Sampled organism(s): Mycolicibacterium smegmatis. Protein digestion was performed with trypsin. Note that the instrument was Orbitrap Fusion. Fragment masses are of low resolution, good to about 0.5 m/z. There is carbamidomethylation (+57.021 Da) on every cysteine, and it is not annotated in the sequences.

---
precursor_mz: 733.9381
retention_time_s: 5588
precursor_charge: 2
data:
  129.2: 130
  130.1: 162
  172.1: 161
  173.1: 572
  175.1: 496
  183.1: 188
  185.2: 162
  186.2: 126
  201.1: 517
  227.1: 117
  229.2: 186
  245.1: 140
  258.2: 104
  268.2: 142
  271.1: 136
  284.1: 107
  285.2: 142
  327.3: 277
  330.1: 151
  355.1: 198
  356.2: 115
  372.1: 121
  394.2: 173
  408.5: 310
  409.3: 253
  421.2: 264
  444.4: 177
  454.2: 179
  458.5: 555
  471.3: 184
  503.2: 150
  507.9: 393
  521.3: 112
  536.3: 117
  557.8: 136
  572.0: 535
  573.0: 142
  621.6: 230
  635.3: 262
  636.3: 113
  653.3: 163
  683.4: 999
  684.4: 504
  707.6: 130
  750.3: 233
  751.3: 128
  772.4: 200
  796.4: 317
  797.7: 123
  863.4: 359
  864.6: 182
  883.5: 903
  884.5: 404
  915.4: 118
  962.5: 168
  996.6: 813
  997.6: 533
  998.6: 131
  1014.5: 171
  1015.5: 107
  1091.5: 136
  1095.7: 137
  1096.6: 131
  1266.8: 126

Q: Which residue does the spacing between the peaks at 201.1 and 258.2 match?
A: The peaks are 57.1 apart, matching glycine (G) with residue mass 57.0.

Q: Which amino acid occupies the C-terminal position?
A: Arginine, written R.

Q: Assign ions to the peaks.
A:
- y1, 175.1
- y6, 683.4
- y7, 796.4
- y8, 883.5
- y9, 996.6
- y10, 1095.7
- y12, 1266.8
- b2, 201.1
- b3, 258.2
- b4, 372.1
- b5, 471.3
- y2-H2O, 285.2
- b2-H2O, 183.1
- b4-NH3, 355.1
- b5-NH3, 454.2
- b7-H2O, 653.3
- b9-H2O, 863.4
- a2, 173.1
- y6 iso1, 684.4
- b9-H2O iso1, 864.6
- y8 iso1, 884.5
- y9 iso1, 997.6

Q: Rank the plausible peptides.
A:
- SLGNVLSIPAVLQR | confident, 99%

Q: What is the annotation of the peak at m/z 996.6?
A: m/z 996.6 = y9; the last 9 residues (LSIPAVLQR), charge 1+.

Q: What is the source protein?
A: Cysteine--tRNA ligase (cysS, A0R558), residues 280 to 293.

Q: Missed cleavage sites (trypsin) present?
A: No, none.

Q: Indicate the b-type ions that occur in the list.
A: b2, b3, b4 and b5.